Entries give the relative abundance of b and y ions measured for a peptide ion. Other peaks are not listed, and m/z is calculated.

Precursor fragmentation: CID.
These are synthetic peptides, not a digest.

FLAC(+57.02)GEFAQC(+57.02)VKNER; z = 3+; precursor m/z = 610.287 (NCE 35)
175.119 1 y1+
209.606 1 y3++
261.160 67 b2+
304.162 1 y2+
323.188 1 y5++
332.197 17 b3+
403.203 3 y6++
418.204 4 y3+
467.232 5 y7++
492.228 11 b4+
502.751 12 y8++
546.299 6 y4+
549.249 2 b5+
576.285 37 y9++
640.806 9 y10++
645.368 1 y5+
669.317 157 y11++
678.292 4 b6+
749.332 206 y12++
763.350 1 b13++
784.851 999 y13++
805.398 2 y6+
825.360 5 b7+
827.871 1 b14++
841.393 36 y14++
896.397 2 b8+
933.457 1 y7+
1004.494 1 y8+
1024.456 3 b9+
1280.605 1 y10+
1283.555 1 b11+

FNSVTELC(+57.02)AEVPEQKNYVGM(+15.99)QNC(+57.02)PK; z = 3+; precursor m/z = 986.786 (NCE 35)
349.151 12 b3+
397.170 2 y6++
404.196 9 y3+
425.681 2 y7++
448.219 12 b4+
475.215 2 y8++
518.239 10 y4+
549.267 10 b5+
613.768 8 y10++
646.298 13 y5+
678.309 36 b6+
741.845 40 y12++
791.393 21 b7+
793.333 19 y6+
850.355 140 y7+
854.893 999 y14++
866.914 8 b15++
904.427 261 y15++
949.423 114 y8+
951.424 40 b8+
968.948 151 y16++
1004.467 199 y17++
1005.467 69 b17++
1022.461 17 b9+
1055.001 20 b18++
1083.512 10 b19++
1084.482 490 y18++
1112.486 30 y9+
1141.024 330 y19++
1151.504 34 b10+
1157.030 13 b20++
1205.545 239 y20++
1221.059 4 b21++
1226.529 38 y10+
1250.572 125 b11+
1256.069 709 y21++
1278.081 8 b22++
1305.604 133 y22++
1347.625 4 b12+
1349.120 256 y23++
1354.624 4 y11+
1358.096 16 b23++
1406.622 8 b24++
1476.667 3 b13+
1482.683 4 y12+
1604.726 8 b14+
1611.725 1 y13+
1708.778 12 y14+
1732.821 3 b15+
1807.847 1 y15+

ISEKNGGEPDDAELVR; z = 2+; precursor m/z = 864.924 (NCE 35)
274.187 9 y2+
330.166 8 b3+
387.271 64 y3+
408.198 2 b8++
458.261 31 b4+
514.238 6 b10++
516.314 36 y4+
522.254 3 y9++
550.765 2 y10++
572.304 103 b5+
579.275 11 y11++
587.351 346 y5+
607.270 6 b12++
629.325 33 b6+
636.297 5 y12++
686.347 47 b7+
700.344 279 y13++
702.378 260 y6+
728.334 3 b14++
764.866 167 y14++
777.868 5 b15++
808.382 96 y15++
815.389 347 b8+
817.405 27 y7+
912.442 6 b9+
914.458 999 y8+
1027.469 120 b10+
1043.500 96 y9+
1100.522 130 y10+
1142.496 205 b11+
1157.543 396 y11+
1213.533 13 b12+
1271.586 434 y12+
1342.576 45 b13+
1399.681 15 y13+
1455.660 12 b14+
1528.724 2 y14+
1554.728 54 b15+
1615.756 2 y15+

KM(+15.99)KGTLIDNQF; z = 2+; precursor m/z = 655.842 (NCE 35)
276.138 335 b2+
281.655 4 b5++
294.145 173 y2+
338.197 3 b6++
404.233 101 b3+
408.188 439 y3+
452.252 132 b8++
461.254 78 b4+
509.273 150 b9++
518.277 325 y9++
523.215 235 y4+
562.302 109 b5+
573.303 973 b10++
591.795 98 y10++
636.299 170 y5+
675.386 212 b6+
749.383 85 y6+
788.470 793 b7+
850.430 24 y7+
903.497 999 b8+
907.452 89 y8+
1017.540 198 b9+
1035.547 152 y9+
1145.598 19 b10+
1182.582 177 y10+

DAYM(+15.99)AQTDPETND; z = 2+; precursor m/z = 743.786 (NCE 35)
248.088 37 y2+
349.135 85 y3+
350.135 50 b3+
478.178 6 y4+
497.170 136 b4+
568.207 207 b5+
575.231 975 y5+
690.258 315 y6+
696.266 599 b6+
791.305 565 y7+
797.313 331 b7+
912.340 999 b8+
919.364 191 y8+
990.401 140 y9+
1009.393 7 b9+
1137.436 53 y10+
1138.436 203 b10+
1239.483 123 b11+
1300.500 1 y11+
1353.526 2 b12+

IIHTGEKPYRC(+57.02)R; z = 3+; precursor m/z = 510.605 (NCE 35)
175.119 16 y1+
227.175 39 b2+
233.145 4 b4++
246.129 2 y3++
261.655 1 b5++
326.177 1 b6++
327.661 8 y4++
335.150 4 y2+
364.234 122 b3+
376.187 18 y5++
390.224 9 b7++
440.235 262 y6++
465.282 51 b4+
491.251 86 y3+
504.756 480 y7++
520.282 15 b9++
522.303 10 b5+
533.267 200 y8++
583.790 446 y9++
598.333 6 b10++
651.346 100 b6+
652.320 999 y10++
654.314 27 y4+
678.348 17 b11++
708.862 39 y11++
751.367 7 y5+
779.441 3 b7+
879.462 4 y6+
1039.557 1 b9+

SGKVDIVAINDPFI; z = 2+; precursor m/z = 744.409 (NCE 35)
273.156 17 b3+
279.170 37 y2+
372.224 41 b4+
376.223 525 y3+
442.266 5 b9++
487.251 80 b5+
491.250 148 y4+
499.287 5 b10++
600.335 398 b6+
605.293 513 y5+
605.327 513 b12++
672.382 46 y12++
678.862 168 b13++
699.404 999 b7+
718.377 391 y6+
770.441 535 b8+
789.414 756 y7+
883.525 936 b9+
888.483 330 y8+
997.568 176 b10+
1001.567 64 y9+
1112.595 532 b11+
1116.594 37 y10+
1209.647 17 b12+
1215.662 32 y11+
1356.716 12 b13+

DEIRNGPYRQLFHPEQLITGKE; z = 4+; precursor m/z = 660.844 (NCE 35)
245.077 21 b2+
274.158 3 y5++
276.155 28 y2+
333.177 23 y3+
343.167 4 b6++
358.161 12 b3+
384.540 9 y10+++
410.539 5 b10+++
433.563 14 y11+++
434.225 64 y4+
448.234 6 b11+++
459.251 10 y8++
471.258 8 y12+++
473.225 14 b8++
497.256 19 b12+++
507.777 161 y9++
514.262 52 b4+
542.943 62 b13+++
547.309 56 y5+
551.275 36 b9++
575.294 28 b14+++
576.306 24 y10++
615.305 39 b10++
620.332 62 y15+++
628.305 162 b5+
652.683 147 y16+++
671.690 23 y17+++
671.847 28 b11++
685.326 34 b6+
698.689 385 b17+++
706.383 11 y12++
709.704 22 y18+++
736.383 198 b18+++
745.381 191 b12++
761.738 52 y19+++
770.066 53 b19+++
770.412 143 y13++
782.379 18 b7+
788.451 71 y7+
799.433 40 y20+++
813.910 999 b13++
831.771 179 b21+++
842.447 21 y21+++
848.462 25 y14++
862.437 24 b14++
917.494 167 y8+
926.958 72 b15++
945.442 7 b8+
978.521 5 y16++
990.987 20 b16++
1014.547 36 y9+
1047.529 68 b17++
1101.544 1 b9+
1104.071 44 b18++
1151.605 5 y10+
1154.595 7 b19++
1183.106 22 b20++
1198.645 1 y20++
1229.602 1 b10+
1263.167 1 y21++
1298.674 1 y11+
1411.758 1 y12+
1489.755 2 b12+

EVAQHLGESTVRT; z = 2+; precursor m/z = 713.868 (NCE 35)
229.118 14 b2+
276.167 55 y2+
300.155 13 b3+
339.682 1 b6++
368.193 3 b7++
375.193 30 y7++
375.235 30 y3+
428.214 21 b4+
476.230 70 b9++
476.283 70 y4+
500.265 193 y9++
563.315 252 y5+
564.294 90 y10++
565.273 167 b5+
576.288 3 b11++
599.812 487 y11++
649.347 160 y12++
654.339 438 b12++
678.357 407 b6+
692.357 134 y6+
735.378 47 b7+
749.379 999 y7+
862.463 572 y8+
864.421 130 b8+
951.453 26 b9+
999.522 509 y9+
1052.501 11 b10+
1127.580 53 y10+
1151.569 42 b11+
1198.617 64 y11+

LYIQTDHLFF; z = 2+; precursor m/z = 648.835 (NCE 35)
277.155 585 b2+
313.155 306 y2+
390.190 168 y6++
390.239 168 b3+
426.239 60 y3+
436.219 24 b7++
454.219 31 y7++
492.761 196 b8++
510.761 343 y8++
518.297 144 b4+
563.298 80 y4+
566.295 954 b9++
592.293 504 y9++
619.345 120 b5+
678.325 161 y5+
734.372 50 b6+
779.372 410 y6+
871.431 133 b7+
907.431 482 y7+
984.515 635 b8+
1020.515 869 y8+
1131.583 999 b9+
1183.578 43 y9+